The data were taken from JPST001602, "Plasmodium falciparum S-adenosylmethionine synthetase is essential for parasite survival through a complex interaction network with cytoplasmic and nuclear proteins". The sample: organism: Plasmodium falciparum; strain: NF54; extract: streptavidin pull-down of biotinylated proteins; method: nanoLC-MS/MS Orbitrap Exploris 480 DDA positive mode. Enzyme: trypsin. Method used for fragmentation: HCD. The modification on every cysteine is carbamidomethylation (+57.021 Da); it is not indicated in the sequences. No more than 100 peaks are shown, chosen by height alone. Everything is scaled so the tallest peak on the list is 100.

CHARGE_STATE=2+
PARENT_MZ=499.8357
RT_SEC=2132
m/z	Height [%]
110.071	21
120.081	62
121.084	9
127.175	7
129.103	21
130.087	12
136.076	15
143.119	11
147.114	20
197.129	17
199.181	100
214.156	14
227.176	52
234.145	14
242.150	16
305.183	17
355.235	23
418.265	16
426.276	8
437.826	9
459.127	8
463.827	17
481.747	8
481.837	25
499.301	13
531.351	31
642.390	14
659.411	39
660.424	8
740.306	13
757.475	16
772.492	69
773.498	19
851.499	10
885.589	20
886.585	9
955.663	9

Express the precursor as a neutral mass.
It is 997.657 Da, since (m/z − 1.00728) × 2 gives that value.

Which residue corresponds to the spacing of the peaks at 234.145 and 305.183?
Subtraction gives 71.038, which matches the residue mass of alanine (A) (71.037).

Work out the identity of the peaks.
| m/z | ion |
|---|---|
| 129.103 | y1-18 |
| 130.087 | y1-17 |
| 147.114 | y1 |
| 199.181 | a2 |
| 214.156 | int IQ-28 |
| 227.176 | b2 |
| 234.145 | y2 |
| 242.150 | int IQ |
| 305.183 | y3 |
| 355.235 | int LIQ |
| 418.265 | y4 |
| 531.351 | y5 |
| 642.390 | y6-17 |
| 659.411 | y6 |
| 772.492 | y7 |
| 773.498 | y7 13C |
| 885.589 | y8 |
| 886.585 | y8 13C |

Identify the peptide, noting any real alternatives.
#1 ILIQLLASK [99%]

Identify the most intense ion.
m/z 199.181 corresponds to a2, i.e. the first 2 residues (IL), charge 1+, minus CO.

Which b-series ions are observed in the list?
b2.

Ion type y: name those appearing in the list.
y1, y2, y3, y4, y5, y6, y7 and y8.